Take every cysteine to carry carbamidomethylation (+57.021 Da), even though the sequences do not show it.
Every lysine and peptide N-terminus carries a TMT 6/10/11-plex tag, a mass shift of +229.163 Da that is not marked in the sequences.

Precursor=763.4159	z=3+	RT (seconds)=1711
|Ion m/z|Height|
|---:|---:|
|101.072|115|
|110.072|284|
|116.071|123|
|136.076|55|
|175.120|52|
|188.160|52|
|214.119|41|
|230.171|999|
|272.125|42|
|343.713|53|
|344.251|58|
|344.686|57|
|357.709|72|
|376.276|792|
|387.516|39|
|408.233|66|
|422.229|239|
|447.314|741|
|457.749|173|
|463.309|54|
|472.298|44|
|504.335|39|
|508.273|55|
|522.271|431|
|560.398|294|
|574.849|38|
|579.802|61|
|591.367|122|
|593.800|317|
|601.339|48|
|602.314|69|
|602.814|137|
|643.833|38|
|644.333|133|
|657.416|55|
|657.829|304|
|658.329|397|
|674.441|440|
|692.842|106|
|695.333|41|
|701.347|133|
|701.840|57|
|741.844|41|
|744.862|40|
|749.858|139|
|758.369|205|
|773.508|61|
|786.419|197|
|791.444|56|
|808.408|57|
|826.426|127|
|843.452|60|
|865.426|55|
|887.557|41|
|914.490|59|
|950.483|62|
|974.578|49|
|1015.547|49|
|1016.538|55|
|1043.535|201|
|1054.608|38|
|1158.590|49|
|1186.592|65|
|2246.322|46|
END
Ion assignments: 376.276 is y1, 447.314 is y2, 560.398 is y3, 674.441 is y4, 773.508 is y5, 887.557 is y6, 974.578 is y7, 357.709 is b4^2, 843.452 is b5, 422.229 is b5^2, 914.490 is b6, 457.749 is b6^2, 1043.535 is b7, 522.271 is b7^2, 1186.592 is b8, 593.800 is b8^2, 657.829 is b9^2, 701.347 is b10^2, 758.369 is b11^2, 657.416 is y4-NH3, 826.426 is b5-NH3, 749.858 is b11-NH3^2, 1158.590 is a8, 214.119 is int. NV, 272.125 is int. E[+14.0157]Q, 101.072 is immonium Q, 230.171 is tag ion, 658.329 is b9^2 M+1
Possible identities:
* RQAEEAEE[+14.0157]QSNVNLAK | 90%
Modifications: methylation on E8; Formula: C90[13C]8H164N26[15N]2O34; Backbone bonds with an ion: 12 of 15; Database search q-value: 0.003; Neutral mass: 2287.226 Da; Residues the ladder does not order: R1-E4

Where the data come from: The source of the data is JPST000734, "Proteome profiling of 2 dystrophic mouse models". The specimen is from Mus musculus. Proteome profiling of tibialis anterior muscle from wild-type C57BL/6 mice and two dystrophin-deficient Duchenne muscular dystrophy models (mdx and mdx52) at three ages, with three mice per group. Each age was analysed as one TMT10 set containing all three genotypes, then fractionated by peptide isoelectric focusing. The sample: strain: C57BL/6 background; material: tibialis anterior muscle; health: mixed: healthy and Duchenne muscular dystrophy models; time: 80 weeks of age; multiplexed genotypes: wild type, mdx, mdx52 (3 mice each); fraction: IEF fraction 67. Protease for the digest: trypsin. The spectra come from Q Exactive, and fragmentation was by HCD.